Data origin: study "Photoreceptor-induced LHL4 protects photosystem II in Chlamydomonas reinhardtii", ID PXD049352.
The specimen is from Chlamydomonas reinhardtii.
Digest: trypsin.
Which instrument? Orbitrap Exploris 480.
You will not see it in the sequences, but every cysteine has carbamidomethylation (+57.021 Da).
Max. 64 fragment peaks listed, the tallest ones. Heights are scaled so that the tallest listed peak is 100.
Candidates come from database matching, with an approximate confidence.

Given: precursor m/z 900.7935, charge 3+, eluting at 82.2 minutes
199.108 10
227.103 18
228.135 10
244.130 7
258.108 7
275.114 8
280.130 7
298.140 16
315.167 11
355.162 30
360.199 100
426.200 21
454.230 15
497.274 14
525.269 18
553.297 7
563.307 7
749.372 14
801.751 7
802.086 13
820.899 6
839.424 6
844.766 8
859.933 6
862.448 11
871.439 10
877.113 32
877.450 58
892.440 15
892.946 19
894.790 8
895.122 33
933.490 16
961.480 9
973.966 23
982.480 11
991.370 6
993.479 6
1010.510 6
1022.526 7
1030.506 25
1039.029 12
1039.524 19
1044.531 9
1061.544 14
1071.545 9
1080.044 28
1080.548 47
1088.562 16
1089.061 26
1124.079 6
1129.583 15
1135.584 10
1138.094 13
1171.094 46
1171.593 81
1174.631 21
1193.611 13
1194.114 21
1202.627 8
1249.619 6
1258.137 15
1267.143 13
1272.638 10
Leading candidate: APEQVVLYFNAYRRQYVQDAGGR
Estimated probability: 90%
Modified residues: none; Molecular formula: C121H182N36O35; Theoretical neutral mass: 2699.3568 Da; Precursor mass error: +0.7 ppm; Matched intensity: 73%; Bond coverage: 9 of 22; Protein match: Flagellar associated protein (CHLRE_02g081050v5, A0A2K3E0J7); Taxon: Chlamydomonas reinhardtii; Neutral mass: 2699.359 Da; Order not fixed by the main ion series: Y8-R14, Q15-D19, A20-R23
Labelled peaks:
b3-H2O	280.130
b3	298.140
PEQ internal	355.162
y4	360.199
b4	426.200
PEQV internal	454.230
a5	497.274
b5	525.269
PEQVV internal	553.297
y20(3+)	801.751
y20(3+) isotope	802.086
y21(3+)	844.766
y22(3+)	877.113
y22(3+) isotope	877.450
y15-NH3(2+)	892.440
y15-NH3(2+) isotope	892.946
prec-H2O(3+)	894.790
prec-NH3(3+)	895.122
y16-NH3(2+)	973.966
y16(2+)	982.480
y9	993.479
y17(2+)	1039.029
y17(2+) isotope	1039.524
y18-NH3(2+)	1080.044
y18-NH3(2+) isotope	1080.548
y18(2+)	1088.562
y18(2+) isotope	1089.061
y19-NH3(2+)	1129.583
y19(2+)	1138.094
b19(2+)	1171.094
b19(2+) isotope	1171.593
y20-NH3(2+)	1193.611
y20-NH3(2+) isotope	1194.114
y21-NH3(2+)	1258.137